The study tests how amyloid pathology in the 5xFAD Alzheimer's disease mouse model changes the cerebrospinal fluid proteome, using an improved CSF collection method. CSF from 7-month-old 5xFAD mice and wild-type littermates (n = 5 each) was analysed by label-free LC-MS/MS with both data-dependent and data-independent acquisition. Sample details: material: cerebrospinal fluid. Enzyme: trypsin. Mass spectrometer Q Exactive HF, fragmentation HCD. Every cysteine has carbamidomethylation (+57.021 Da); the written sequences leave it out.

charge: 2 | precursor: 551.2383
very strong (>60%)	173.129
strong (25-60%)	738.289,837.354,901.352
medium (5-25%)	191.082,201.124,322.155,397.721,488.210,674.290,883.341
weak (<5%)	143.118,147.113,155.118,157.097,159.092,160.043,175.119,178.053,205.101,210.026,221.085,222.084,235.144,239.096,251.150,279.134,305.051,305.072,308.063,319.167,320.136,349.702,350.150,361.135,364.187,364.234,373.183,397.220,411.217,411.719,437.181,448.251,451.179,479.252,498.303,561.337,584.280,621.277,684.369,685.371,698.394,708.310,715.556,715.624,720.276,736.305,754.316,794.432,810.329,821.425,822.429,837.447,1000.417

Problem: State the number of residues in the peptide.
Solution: 8 residues long.

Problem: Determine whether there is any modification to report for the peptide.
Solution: Yes, the peptide has oxidation on M8.

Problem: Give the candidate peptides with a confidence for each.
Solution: TVYWDRDM[Oxidation] - 0.95

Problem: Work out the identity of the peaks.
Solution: imm(W) (159.092), a2 (173.129), b2 (201.124), internal-YW-CO (322.155), internal-YW (350.150), y5-NH3 2+ (361.135), b3 (364.187), y3-CH4SO (373.183), y3 (437.181), y6 2+ (451.179), y4-CH4SO (488.210), internal-YWDR (621.277), y5-CH4SO (674.290), y5-H2O (720.276), y5 (738.289), y6-CH4SO (837.354), y6-H2O (883.341), y6 (901.352), y7 (1000.417)

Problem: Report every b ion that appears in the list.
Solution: b2 and b3.

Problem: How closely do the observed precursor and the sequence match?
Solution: Taking 551.2371 as the calculated m/z, the error equals +2.1 ppm.

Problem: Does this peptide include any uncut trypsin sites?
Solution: Uncut after R6; total 1.

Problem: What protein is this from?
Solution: Beta-2-microglobulin (B2m, P01887), residues 112 to 119.